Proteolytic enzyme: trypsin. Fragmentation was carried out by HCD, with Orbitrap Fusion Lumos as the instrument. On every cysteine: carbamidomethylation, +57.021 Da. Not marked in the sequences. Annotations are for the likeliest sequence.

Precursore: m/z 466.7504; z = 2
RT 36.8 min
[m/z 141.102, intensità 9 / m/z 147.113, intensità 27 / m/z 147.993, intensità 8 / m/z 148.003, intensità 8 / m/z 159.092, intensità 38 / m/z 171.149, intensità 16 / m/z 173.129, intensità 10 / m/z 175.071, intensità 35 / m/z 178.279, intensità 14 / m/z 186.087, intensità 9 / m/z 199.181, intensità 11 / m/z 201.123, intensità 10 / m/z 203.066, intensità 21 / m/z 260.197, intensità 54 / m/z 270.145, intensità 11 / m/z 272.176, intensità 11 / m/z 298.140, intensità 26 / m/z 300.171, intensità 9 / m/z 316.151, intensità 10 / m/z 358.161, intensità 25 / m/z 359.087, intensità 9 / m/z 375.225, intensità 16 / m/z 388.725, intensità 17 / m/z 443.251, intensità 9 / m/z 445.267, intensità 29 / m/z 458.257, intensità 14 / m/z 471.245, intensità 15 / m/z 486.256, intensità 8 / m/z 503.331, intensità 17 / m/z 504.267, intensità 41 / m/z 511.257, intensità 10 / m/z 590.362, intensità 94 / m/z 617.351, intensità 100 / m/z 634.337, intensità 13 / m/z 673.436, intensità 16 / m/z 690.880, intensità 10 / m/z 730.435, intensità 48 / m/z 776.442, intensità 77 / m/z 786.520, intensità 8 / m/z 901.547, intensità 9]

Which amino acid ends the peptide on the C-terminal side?
Lysine, i.e. K.

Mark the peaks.
y5 (617.351) | y2 (260.197) | y6 (730.435) | y4 (504.267) | a2 (175.071) | y1 (147.113) | b3-H2O (298.140) | int(LED) (358.161) | b2 (203.066) | y3 (375.225) | int(LLED) (471.245) | b3 (316.151) | int(SL) (201.123) | int(SL-CO) (173.129) | y5-H2O++ (300.171) | int(SLLE) (443.251) | y4-H2O (486.256)

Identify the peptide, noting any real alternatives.
DSLLEDIK
ID confidence: 0.99

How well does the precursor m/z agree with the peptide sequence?
m/z calculated: 466.7504. Resulting error: 0.0 ppm.

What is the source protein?
Centrosomal protein of 162 kDa (CEP162, Q5TB80, Homo sapiens), residues 799 to 806.

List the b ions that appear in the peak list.
b2 and b3.